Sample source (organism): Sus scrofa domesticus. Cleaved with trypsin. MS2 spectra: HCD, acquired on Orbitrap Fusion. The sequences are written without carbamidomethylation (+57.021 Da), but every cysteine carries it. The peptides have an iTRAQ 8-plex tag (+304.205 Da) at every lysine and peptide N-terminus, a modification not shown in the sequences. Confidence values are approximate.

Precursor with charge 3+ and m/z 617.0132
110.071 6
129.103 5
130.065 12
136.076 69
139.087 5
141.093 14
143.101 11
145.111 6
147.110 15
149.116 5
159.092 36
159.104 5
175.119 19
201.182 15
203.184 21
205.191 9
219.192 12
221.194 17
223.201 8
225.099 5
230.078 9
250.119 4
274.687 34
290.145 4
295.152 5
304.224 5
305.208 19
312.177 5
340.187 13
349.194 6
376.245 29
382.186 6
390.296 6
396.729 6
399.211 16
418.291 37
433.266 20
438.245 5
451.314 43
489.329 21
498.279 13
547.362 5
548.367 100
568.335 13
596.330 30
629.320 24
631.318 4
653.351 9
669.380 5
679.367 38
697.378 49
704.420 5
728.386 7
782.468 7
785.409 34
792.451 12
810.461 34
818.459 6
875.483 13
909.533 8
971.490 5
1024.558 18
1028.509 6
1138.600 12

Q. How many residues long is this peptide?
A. 11 residues in total.

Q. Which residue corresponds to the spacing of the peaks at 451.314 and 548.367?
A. A difference of 97.053 is observed; it matches proline (P), residue mass 97.053.

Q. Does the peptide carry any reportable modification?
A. No, nothing to report.

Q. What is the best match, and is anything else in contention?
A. {"AGYTLVDNYPK": "confident"}

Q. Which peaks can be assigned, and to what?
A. 548.367 = y2; 136.076 = immonium Y; 697.378 = b4; 451.314 = y1; 679.367 = b4-H2O; 810.461 = b5; 274.687 = y2++; 596.330 = b3; 376.245 = b1; 433.266 = b2; 305.208 = tag ion; 1024.558 = b7; 568.335 = a3; 792.451 = b5-H2O; 1138.600 = b8; 230.078 = DN internal; 909.533 = b6; 782.468 = a5; 728.386 = y10-H2O++; 669.380 = a4

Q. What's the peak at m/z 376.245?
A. m/z 376.245 is due to b1, that is, the first residue (A), charge 1+.

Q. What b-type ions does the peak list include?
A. b1, b2, b3, b4, b5, b6, b7 and b8.

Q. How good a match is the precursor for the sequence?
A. Error -3.5 ppm vs. calculated m/z 617.0154.

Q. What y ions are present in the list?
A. y1 and y2.